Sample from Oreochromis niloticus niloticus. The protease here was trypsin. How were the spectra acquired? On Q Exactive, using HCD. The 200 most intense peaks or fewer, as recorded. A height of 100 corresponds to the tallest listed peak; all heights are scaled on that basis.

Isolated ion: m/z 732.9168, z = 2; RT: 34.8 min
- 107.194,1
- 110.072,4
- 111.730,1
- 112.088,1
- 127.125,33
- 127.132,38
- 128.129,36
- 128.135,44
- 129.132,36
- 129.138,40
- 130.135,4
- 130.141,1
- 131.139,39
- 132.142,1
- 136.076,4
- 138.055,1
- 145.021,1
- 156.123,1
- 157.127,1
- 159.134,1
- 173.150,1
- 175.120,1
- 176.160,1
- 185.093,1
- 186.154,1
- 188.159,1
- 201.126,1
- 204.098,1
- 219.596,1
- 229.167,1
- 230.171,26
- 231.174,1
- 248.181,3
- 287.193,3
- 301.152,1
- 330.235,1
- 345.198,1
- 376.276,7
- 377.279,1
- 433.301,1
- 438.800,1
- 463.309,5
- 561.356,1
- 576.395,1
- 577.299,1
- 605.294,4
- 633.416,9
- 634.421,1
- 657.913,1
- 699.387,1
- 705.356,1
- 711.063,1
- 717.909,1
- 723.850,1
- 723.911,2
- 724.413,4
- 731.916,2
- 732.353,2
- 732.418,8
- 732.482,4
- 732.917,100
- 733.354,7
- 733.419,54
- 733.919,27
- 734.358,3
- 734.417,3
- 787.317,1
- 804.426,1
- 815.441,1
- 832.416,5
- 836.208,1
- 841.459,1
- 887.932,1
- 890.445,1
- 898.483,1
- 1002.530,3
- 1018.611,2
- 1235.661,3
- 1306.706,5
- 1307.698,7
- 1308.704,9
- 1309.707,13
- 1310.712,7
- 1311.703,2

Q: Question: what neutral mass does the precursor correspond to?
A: It is 1463.819 Da, since (m/z − 1.00728) × 2 gives that value.

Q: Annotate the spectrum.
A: reporter ion at 127.125; reporter ion at 127.132; reporter ion at 128.129; reporter ion at 128.135; reporter ion at 129.132; reporter ion at 129.138; reporter ion at 130.135; reporter ion at 130.141; reporter ion at 131.139; reporter ion M+1 at 132.142; intact tag at 230.171; intact tag M+1 at 231.174; b1 at 287.193; y1 at 376.276; y1 M+1 at 377.279; y2 at 463.309; y3 at 576.395; a4 at 577.299; b4 at 605.294; y4 at 633.416; y4 M+1 at 634.421; precursor-H2O++ at 723.911; precursor-NH3++ at 724.413; precursor++ at 732.917; precursor++ M+1 at 733.419; precursor++ M+2 at 733.919; precursor++ M+3 at 734.417; a6 at 804.426; b6 at 832.416; b8 at 1002.530; y8 at 1018.611

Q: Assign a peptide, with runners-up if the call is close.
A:
* (+229.16)-GC(+57.02)GTQVGLSK(+229.16): very high

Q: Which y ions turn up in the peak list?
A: y1, y2, y3, y4 and y8.

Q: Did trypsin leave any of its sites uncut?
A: No, none.

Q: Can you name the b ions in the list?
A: b1, b4, b6 and b8.